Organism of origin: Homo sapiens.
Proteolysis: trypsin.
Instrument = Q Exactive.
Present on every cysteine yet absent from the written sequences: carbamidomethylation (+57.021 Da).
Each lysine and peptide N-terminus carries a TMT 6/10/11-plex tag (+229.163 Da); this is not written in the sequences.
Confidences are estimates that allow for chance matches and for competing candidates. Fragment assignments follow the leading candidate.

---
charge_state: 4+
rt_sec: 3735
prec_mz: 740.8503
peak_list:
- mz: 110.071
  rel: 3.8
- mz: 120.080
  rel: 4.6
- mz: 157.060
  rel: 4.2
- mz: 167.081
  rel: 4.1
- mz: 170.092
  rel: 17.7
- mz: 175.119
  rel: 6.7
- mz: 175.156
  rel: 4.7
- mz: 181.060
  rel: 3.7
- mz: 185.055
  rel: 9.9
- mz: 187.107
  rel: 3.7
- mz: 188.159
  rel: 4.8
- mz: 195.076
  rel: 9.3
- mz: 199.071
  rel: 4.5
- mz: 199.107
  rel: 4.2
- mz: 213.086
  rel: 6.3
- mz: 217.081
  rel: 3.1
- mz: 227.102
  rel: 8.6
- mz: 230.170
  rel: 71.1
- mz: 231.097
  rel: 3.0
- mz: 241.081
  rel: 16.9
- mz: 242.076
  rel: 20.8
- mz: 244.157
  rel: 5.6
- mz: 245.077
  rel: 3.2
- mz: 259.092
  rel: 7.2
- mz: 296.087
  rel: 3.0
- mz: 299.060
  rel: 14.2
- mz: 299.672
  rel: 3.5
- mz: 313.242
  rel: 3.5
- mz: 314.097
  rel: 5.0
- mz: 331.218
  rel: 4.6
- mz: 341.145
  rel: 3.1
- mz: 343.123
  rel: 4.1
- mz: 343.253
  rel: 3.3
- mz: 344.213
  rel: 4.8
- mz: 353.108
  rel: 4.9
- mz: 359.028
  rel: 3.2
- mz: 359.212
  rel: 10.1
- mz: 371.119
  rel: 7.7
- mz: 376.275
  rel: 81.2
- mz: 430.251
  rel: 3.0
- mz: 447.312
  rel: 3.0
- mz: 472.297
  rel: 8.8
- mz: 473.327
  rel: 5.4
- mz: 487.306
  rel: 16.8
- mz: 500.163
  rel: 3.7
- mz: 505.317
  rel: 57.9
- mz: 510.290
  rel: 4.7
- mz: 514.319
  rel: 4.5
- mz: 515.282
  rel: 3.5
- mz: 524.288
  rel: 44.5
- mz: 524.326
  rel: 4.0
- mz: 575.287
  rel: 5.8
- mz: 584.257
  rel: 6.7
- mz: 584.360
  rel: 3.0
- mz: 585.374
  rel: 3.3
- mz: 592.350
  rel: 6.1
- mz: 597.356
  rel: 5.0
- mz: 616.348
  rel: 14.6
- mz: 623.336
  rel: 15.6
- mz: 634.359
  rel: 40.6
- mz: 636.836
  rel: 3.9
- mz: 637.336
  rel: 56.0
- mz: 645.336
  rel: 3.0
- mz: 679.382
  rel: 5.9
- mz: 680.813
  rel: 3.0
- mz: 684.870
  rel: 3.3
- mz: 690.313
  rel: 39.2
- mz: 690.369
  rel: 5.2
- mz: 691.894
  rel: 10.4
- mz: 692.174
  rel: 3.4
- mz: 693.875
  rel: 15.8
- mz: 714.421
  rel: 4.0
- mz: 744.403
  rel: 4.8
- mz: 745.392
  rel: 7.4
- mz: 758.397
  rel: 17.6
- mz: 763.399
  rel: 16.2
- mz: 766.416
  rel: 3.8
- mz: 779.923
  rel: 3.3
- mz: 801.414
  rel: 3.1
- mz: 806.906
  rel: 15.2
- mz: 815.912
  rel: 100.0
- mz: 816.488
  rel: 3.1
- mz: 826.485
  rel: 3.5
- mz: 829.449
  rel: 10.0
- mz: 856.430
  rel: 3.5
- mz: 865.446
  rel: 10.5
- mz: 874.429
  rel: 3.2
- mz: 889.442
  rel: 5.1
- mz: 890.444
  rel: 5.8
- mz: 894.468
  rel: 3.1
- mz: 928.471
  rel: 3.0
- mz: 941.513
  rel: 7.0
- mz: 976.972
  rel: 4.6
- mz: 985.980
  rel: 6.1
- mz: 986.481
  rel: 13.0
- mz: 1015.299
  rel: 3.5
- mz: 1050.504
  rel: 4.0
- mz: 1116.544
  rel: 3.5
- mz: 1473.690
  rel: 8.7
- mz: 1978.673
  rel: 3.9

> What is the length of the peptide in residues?
Length: 19 residues.

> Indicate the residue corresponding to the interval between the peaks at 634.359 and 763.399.
For a gap of 129.040, the match is glutamate (E), with residue mass 129.043.

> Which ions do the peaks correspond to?
b(10)(2+) 815.912, y(1) 376.275, cleaved tag 230.170, y(2) 505.317, b(7)(2+) 637.336, b(5)(2+) 524.288, y(3) 634.359, b(4) 690.313, b(9)(2+) 758.397, int. EE-H2O 241.081, y(2)-H2O 487.306, y(4) 763.399, b(8)(2+) 693.875, b(10)-H2O(2+) 806.906, y(3)-H2O 616.348, b(14)-H3PO4(2+) iso1 986.481, b(11)(2+) 865.446, b(1) 359.212, int. PE 227.102, y(4)-H2O 745.392, int. EE 259.092, int. PEIED 584.257, b(14)-H3PO4(2+) 985.980, b(3) 575.287, y(2)-H2O(2+) 244.157, a(1) 331.218, int. SE-H2O 199.071, int. PE-CO 199.107, b(15)-H3PO4(2+) 1050.504, b(5)-H2O(2+) 515.282, b(8)-H2O(2+) 684.870, int. ED 245.077, y(5)-H2O 874.429, int. SE 217.081, int. EE-CO 231.097, int. KPE 584.360, b(13)-H3PO4(2+) 928.471

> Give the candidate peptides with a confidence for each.
ESEDKPEIEDVGS(ph)DEEEEK
Assignment confidence: firm

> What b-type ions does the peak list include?
b1, b3, b4, b5, b7, b8, b9, b10 and b11.

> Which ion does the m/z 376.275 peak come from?
m/z 376.275, ion y(1), the last residue (K), charge 1+.

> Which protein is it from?
Heat shock protein HSP 90-alpha (HSP90AA1, P07900), residues 251 to 269.